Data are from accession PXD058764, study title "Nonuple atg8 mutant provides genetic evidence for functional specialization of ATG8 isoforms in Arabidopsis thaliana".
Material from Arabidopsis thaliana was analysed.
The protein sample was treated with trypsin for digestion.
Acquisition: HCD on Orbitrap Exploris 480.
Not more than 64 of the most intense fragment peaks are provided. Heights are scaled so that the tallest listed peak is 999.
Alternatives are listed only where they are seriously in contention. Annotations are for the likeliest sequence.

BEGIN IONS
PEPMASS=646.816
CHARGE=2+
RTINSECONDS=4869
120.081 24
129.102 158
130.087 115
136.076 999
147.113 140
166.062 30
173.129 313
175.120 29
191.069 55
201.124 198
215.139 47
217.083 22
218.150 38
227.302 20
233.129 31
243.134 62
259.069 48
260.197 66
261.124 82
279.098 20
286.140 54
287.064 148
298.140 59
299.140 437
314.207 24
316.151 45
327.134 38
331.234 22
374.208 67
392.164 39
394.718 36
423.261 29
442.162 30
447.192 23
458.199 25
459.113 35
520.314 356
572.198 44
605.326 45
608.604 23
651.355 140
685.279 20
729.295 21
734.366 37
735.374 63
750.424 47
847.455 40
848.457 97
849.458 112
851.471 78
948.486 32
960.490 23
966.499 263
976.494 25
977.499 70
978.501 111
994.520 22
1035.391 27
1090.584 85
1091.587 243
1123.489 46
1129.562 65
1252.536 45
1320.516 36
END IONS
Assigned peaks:
m/z 147.113: y1 +K
m/z 260.197: y2 +L
m/z 423.261: y3 +Y
m/z 520.314: y4 +P
m/z 651.355: y5 +M
m/z 750.424: y6 +V
m/z 851.471: y7 +T
m/z 966.499: y8 +D
m/z 1129.562: y9 +Y
m/z 327.134: b2 +YY
m/z 442.162: b3 +D
m/z 129.102: y1-H2O
m/z 130.087: y1-NH3
m/z 948.486: y8-H2O
m/z 299.140: a2
m/z 173.129: TV-CO internal
m/z 201.124: TV internal
m/z 217.083: DT internal
m/z 233.129: PY-CO internal
m/z 261.124: PY internal
m/z 279.098: YD internal
m/z 298.140: DTV-H2O internal
m/z 316.151: DTV internal
m/z 374.208: PYL internal
m/z 392.164: MPY internal
m/z 447.192: DTVM internal
m/z 136.076: Y immonium
First choice: YYDTVMPYLK
Chance of being right: 99%
Close rivals: n/a
Modifications: none; Chemical formula: C62H89N11O17S; Share of listed intensity explained: 67%; Cleavages seen: 9 of 9; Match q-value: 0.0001